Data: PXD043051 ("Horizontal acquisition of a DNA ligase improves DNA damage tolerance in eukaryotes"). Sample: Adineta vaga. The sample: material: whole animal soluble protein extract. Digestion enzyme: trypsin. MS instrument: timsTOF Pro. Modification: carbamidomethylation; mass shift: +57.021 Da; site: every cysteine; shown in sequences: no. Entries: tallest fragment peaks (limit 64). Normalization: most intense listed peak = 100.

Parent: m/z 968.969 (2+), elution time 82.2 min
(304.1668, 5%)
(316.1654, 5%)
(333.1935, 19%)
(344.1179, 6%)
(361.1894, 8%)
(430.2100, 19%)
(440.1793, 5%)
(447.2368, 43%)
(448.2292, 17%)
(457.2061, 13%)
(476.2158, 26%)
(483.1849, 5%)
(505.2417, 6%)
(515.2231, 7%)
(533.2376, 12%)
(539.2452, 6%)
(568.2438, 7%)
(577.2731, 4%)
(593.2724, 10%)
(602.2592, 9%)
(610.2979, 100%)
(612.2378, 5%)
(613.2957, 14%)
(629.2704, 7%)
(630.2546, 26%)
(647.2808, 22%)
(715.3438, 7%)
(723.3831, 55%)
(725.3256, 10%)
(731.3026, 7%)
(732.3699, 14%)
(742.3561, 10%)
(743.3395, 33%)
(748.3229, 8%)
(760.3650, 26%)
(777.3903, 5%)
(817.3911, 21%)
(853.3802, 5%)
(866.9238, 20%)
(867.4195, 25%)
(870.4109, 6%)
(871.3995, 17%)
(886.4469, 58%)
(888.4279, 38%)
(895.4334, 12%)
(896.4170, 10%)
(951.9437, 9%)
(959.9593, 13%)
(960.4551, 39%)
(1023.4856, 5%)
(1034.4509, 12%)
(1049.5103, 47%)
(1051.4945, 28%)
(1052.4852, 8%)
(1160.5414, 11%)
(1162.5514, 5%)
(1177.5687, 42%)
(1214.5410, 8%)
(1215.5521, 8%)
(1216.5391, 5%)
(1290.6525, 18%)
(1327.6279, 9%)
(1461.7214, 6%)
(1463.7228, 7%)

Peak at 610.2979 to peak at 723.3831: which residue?
The gap equals 113.0852 and corresponds to leucine or isoleucine (L/I), which has a residue mass of 113.0841.

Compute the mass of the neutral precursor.
Neutral mass: 1935.923 Da; formula: (m/z − 1.00728) × 2.

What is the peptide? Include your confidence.
FGVGDGNLQYYIYNWK (confidence 0.99)

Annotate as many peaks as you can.
304.1668,b3
316.1654,y2-NH3
333.1935,y2
361.1894,b4
430.2100,y3-NH3
447.2368,y3
476.2158,b5
505.2417,a6
515.2231,b6-H2O
533.2376,b6
593.2724,y4-NH3
610.2979,y4
629.2704,b7-H2O
630.2546,b7-NH3
647.2808,b7
723.3831,y5
732.3699,a8
742.3561,b8-H2O
743.3395,b8-NH3
760.3650,b8
817.3911,y13^2+
866.9238,y14^2+
867.4195,y14^2+ isotope
870.4109,b9-H2O
871.3995,b9-NH3
886.4469,y6
888.4279,b9
895.4334,y15^2+
959.9593,precursor-H2O^2+
960.4551,precursor-NH3^2+
1034.4509,b10-NH3
1049.5103,y7
1051.4945,b10
1160.5414,y8-NH3
1177.5687,y8
1214.5410,b11
1215.5521,b11 isotope
1290.6525,y9
1327.6279,b12
1461.7214,y11

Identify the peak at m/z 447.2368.
m/z 447.2368 is labelled y3, which refers to the last 3 residues (NWK), charge 1+.

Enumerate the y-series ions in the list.
y2, y3, y4, y5, y6, y7, y8, y9, y11, y13, y14 and y15.